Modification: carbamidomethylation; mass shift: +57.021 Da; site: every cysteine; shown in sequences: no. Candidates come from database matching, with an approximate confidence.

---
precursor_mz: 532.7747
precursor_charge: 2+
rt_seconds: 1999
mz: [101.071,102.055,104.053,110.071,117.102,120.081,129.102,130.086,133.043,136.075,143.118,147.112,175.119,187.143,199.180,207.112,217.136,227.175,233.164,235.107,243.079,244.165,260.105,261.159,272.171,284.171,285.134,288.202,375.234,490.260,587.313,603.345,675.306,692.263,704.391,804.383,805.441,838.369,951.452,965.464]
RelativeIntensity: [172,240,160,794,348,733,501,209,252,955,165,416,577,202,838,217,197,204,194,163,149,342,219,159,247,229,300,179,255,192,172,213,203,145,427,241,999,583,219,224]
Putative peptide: LLYEDFHK
How sure: 99%
Could also be: none found
Modified residues: none
Calculated monoisotopic mass: 1063.5338 Da
Share of listed intensity explained: 49%
Backbone bonds with an ion: 5 of 7
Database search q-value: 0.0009
Protein: Dynamin-related protein DNM1-like (LOC116298052, A0A6P8I472)
Protein positions: 439-446
Order not fixed by the main ion series: E4-F6
Explained peaks: 102.055 = E immonium | 110.071 = H immonium | 120.081 = F immonium | 129.102 = y1-18 | 130.086 = y1-17 | 136.075 = Y immonium | 147.112 = y1 | 199.180 = a2 | 227.175 = b2 | 284.171 = y2 | 285.134 = FH internal | 675.306 = y5 | 838.369 = y6 | 951.452 = y7

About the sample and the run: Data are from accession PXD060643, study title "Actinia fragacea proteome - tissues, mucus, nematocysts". Organism: Actinia fragacea. Recorded for this sample: material: nematocysts; extract: SDT buffer protein extract, trypsin digest. The sample was digested using trypsin. Which instrument? Q Exactive HF.